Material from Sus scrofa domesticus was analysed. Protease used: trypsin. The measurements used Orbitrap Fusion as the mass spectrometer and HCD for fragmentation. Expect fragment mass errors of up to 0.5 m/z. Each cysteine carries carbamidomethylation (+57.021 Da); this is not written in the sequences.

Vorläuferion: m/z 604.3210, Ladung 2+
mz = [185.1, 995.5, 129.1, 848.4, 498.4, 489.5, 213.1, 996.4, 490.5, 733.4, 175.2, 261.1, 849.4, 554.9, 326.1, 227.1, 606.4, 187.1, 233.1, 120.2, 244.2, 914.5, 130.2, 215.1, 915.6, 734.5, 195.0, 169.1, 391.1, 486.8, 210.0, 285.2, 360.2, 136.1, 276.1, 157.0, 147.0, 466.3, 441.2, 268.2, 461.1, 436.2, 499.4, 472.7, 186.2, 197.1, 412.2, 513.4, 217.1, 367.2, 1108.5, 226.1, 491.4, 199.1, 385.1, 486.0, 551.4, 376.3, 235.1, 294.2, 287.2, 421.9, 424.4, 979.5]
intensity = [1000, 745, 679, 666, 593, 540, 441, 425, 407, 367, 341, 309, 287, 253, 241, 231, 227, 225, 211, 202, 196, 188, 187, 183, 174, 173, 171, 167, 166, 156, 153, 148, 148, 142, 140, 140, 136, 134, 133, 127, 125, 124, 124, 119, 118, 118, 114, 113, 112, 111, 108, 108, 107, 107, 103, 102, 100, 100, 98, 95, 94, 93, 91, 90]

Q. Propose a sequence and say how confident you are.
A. VLFDKDVSER
Certainty: confident

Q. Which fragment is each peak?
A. 120.2 (imm(F)); 175.2 (y1); 213.1 (b2); 360.2 (b3); 391.1 (y3); 489.5 (y8-H2O 2+); 498.4 (y8 2+); 554.9 (y9 2+); 733.4 (y6); 734.5 (y6 isotope); 848.4 (y7); 849.4 (y7 isotope); 995.5 (y8); 996.4 (y8 isotope); 1108.5 (y9)

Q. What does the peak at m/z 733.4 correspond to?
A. For m/z 733.4, the assignment is y6: the last 6 residues (KDVSER), charge 1+.